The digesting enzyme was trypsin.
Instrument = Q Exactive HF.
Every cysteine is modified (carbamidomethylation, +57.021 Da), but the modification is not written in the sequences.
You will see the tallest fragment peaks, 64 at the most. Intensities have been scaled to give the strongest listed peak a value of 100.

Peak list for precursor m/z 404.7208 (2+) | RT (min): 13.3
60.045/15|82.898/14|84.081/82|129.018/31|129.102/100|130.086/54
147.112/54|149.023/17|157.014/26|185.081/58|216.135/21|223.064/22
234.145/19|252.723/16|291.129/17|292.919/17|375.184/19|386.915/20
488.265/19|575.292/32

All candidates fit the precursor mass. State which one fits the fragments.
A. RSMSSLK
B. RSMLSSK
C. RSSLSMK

RSMLSSK (B). Count the b and y ions that match: 2 for A, 5 for B and 1 for C.

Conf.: almost certain
Peak labels: 60.045 Imm-S, 84.081 Imm-K-NH3, 129.102 y1-H2O, 130.086 y1-NH3, 147.112 y1, 216.135 y2-H2O, 234.145 y2, 375.184 b3, 488.265 b4, 575.292 b5